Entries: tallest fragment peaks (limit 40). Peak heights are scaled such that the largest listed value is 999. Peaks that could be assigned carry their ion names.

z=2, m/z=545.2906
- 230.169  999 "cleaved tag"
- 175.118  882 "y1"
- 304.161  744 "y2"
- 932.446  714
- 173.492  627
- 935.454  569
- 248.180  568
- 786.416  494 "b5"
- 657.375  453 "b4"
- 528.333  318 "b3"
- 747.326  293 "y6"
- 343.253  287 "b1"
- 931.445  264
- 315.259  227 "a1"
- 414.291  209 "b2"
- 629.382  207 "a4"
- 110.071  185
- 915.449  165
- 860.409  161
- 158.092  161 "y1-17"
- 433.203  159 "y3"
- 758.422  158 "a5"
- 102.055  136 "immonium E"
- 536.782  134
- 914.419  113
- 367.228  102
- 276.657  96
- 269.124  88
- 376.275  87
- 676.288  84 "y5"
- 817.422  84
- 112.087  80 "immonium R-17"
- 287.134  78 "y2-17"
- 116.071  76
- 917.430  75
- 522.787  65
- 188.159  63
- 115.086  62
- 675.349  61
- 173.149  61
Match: (tmt)-IANEEER
Match confidence: 99%
Alternative assignments: none close
Mods: a TMT 6/10/11-plex tag on the N-terminus
Mass error: +0.1 ppm
Matched intensity: 57%

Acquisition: The sample was taken from Sus scrofa domesticus. Experimental condition: strain: Large White; material: myocardial tissue. The protein sample was treated with trypsin for digestion. These are HCD spectra acquired on Orbitrap Fusion.